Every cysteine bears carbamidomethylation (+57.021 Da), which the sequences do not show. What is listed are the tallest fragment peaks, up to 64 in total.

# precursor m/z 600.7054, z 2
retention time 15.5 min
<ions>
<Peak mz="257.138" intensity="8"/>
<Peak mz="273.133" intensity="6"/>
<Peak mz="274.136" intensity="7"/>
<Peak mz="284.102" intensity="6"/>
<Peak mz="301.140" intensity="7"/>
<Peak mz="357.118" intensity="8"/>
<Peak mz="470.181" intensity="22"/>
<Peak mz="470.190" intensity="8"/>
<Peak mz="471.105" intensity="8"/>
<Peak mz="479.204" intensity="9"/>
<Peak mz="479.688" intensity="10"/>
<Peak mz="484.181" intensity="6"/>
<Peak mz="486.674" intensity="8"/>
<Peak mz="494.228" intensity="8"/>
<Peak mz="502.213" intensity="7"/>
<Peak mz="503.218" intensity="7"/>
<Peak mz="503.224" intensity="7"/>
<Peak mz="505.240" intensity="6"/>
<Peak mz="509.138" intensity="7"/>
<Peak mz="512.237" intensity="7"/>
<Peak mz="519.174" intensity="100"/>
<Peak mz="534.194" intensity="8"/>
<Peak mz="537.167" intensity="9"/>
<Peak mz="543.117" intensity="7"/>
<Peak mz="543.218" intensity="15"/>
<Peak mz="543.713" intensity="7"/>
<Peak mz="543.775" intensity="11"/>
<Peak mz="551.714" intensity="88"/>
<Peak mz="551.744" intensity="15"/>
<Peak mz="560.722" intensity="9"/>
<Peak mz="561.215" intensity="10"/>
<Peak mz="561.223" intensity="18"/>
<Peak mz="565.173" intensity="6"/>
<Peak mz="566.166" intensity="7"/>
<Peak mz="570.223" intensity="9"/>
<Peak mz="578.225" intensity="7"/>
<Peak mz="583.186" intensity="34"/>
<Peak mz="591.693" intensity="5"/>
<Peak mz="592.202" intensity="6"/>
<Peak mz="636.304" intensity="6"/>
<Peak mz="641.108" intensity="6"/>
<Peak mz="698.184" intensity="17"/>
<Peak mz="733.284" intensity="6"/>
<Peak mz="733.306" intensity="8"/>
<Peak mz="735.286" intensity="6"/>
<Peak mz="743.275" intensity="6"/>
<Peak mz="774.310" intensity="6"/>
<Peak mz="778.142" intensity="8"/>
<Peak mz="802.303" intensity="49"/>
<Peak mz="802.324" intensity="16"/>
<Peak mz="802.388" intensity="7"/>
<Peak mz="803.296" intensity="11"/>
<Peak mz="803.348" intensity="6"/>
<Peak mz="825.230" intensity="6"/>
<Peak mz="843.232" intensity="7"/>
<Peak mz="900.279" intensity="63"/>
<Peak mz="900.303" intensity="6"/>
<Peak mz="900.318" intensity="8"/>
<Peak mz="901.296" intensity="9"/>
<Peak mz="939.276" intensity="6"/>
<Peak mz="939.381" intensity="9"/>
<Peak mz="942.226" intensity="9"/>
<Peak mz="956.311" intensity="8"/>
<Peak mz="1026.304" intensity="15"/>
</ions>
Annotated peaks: 273.133 [a2] | 470.181 [y7-H3PO4 2+] | 471.105 [b6 2+] | 503.224 [y3] | 519.174 [y7 2+] | 551.714 [prec-H3PO4 2+] | 591.693 [prec-H2O 2+] | 592.202 [prec-NH3 2+] | 698.184 [b5] | 733.284 [y5] | 802.303 [y6-H3PO4] | 843.232 [b6-H3PO4] | 900.279 [y6] | 956.311 [b7-H3PO4]
Ranked matches:
- YHS(+79.97)DDY(+79.97)IK	near certain, 99%
Modifications: phosphorylation on S3 and phosphorylation on Y6
Molecular formula: C47H67N11O22P2
Precursor mass error: +2.1 ppm
Explained intensity: 47%
Bond coverage: 5 of 7
Source protein: Histone deacetylase 1 (HDAC1, Q13547)
Location: 67-74
Protein's organism: Homo sapiens
Observed mass: 1199.396 Da
Order not fixed by the main ion series: I7-K8

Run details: Organism of origin: Homo sapiens. Cleavage enzyme: trypsin.